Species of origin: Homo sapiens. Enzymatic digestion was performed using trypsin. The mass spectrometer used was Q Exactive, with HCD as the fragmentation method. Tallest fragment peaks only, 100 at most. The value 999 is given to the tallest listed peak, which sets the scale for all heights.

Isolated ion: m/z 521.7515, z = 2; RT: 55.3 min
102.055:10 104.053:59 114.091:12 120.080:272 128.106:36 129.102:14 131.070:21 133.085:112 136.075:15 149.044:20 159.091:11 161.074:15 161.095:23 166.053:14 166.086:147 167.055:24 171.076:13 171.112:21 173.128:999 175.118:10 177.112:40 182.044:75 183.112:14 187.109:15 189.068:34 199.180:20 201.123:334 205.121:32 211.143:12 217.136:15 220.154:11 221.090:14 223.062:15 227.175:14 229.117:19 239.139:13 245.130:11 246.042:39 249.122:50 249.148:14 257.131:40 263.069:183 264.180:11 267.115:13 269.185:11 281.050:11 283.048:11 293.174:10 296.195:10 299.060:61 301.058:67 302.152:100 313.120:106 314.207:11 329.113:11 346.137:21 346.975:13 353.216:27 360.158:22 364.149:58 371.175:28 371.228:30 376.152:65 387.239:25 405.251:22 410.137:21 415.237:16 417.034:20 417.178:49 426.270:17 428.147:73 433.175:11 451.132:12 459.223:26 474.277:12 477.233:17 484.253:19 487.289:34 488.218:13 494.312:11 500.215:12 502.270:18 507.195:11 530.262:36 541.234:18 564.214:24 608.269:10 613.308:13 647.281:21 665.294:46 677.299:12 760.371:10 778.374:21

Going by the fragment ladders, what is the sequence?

Precursor m/z 521.7515 at 2+ works out to 1041.488 Da neutral mass.

The y-ion series, read from the C-terminus, with a start of 19.018 (water plus a proton):
y1 166.086: +147.068 = F
y2 313.120: +147.034 = M(+15.99)
y3 428.147: +115.027 = D
y4 541.234: +113.087 = L/I
Gap between the last y ion and the whole peptide (MH+): 501.26 = a gap, not read here

From a start of one proton (1.007), the b ions read from the N-terminal end:
b2 201.123: +200.116 = a gap (could be L/I + S, or T + V, in either order)
b3 314.207: +113.084 = L/I
b4 371.228: +57.021 = G
b5 502.270: +131.042 = M

Combined: (200.116 Da)LGMLDM[+15.9949]F. These steps give only the mass of each gap. Leu and Ile weigh the same, so both are written L.

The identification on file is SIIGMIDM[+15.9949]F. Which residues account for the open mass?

SI weighs 200.116, for the gap of 200.116.
Whole peptide: calculated 1041.487 Da, measured 1041.488.

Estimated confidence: secure
Matched peaks: imm M 104.053, imm F 120.080, int(GM-CO) 161.074, y1 166.086, int(IG) 171.112, a2 173.128, b2-H2O 183.112, int(GM) 189.068, int(II-CO) 199.180, b2 201.123, int(MI-CO) 217.136, int(II) 227.175, int(ID) 229.117, int(MI) 245.130, y2-CH4SO 249.122, int(DM[+15.9949]) 263.069, b3-H2O 296.195, int(IGM) 302.152, y2 313.120, b3 314.207, b4-H2O 353.216, int(MID) 360.158, y3-CH4SO 364.149, b4 371.228, int(IDM[+15.9949]) 376.152, y3-H2O 410.137, int(IIGM) 415.237, int(GMID) 417.178, y3 428.147, a5 474.277, y4-CH4SO 477.233, b5-H2O 484.253, b5 502.270, int(MIDM[+15.9949]) 507.195, y4 541.234, y5-CH4SO 608.269, y6-CH4SO 665.294, y7-CH4SO 778.374